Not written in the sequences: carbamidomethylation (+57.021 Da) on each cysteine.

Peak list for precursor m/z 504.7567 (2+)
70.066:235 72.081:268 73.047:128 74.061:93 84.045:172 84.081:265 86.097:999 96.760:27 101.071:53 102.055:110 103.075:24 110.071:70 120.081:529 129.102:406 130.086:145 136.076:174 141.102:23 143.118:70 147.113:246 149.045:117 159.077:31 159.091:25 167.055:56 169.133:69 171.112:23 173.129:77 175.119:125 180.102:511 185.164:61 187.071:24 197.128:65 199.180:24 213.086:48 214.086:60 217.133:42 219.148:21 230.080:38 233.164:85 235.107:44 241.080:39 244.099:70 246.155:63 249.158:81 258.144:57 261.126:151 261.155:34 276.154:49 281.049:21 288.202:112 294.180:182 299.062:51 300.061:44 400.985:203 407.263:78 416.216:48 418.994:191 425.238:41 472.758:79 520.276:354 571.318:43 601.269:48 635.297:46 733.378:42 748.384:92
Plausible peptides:
1. LM[+15.9949]IDPFEK | secure
Mass error: -0.9 ppm | Share of listed intensity explained: 52% | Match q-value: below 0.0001 | Observed mass: 1007.499 Da | Residues the ladder does not order: L1-M2, P5-F6
Peak assignments:
- 70.066: Imm-P
- 84.045: Imm-E-H2O
- 84.081: Imm-K-NH3
- 86.097: Imm-L/I
- 102.055: Imm-E
- 120.081: Imm-F
- 129.102: y1-H2O
- 130.086: y1-NH3
- 147.113: y1
- 197.128: b2-CH4SO
- 258.144: y2-H2O
- 261.126: b2
- 276.154: y2
- 425.238: b4-CH4SO
- 472.758: parent-CH4SO²⁺
- 520.276: y4
- 635.297: y5
- 748.384: y6

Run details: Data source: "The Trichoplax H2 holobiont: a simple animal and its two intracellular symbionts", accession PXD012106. Species: Trichoplax sp. H2. Experimental condition: material: whole animals. Protease used: trypsin. Mass spectrometer Q Exactive, fragmentation HCD.